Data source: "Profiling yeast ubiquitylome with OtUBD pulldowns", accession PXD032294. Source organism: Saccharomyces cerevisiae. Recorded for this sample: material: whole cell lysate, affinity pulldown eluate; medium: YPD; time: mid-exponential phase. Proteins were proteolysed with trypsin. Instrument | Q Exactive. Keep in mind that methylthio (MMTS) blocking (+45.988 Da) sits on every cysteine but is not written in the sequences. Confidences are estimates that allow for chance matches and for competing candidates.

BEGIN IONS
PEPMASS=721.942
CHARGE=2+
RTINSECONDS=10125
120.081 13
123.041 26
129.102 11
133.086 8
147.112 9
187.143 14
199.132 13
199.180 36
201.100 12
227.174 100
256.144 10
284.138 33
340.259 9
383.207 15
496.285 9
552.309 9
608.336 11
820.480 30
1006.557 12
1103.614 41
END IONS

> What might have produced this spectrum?
1. ILLPWVLAAATFK, secure, 99%

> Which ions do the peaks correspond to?
147.11 [y1+]; 608.34 [y6+]; 820.48 [y8+]; 1006.56 [y9+]; 1103.61 [y10+]; 552.31 [y10++]; 227.17 [b2+]; 340.26 [b3+]; 129.10 [y1-H2O+]; 199.18 [a2+]; 256.14 [internal-PW-CO]; 284.14 [internal-PW]; 383.21 [internal-PWV]; 496.29 [internal-LPWV]; 120.08 [immonium F]

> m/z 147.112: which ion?
The peak at m/z 147.112 comes from y1+, that is, the last residue (K), charge 1+.

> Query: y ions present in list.
y1, y6, y8, y9 and y10.

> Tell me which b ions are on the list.
b2 and b3.

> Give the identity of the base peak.
At m/z 227.174: b2+, corresponding to the first 2 residues (IL), charge 1+.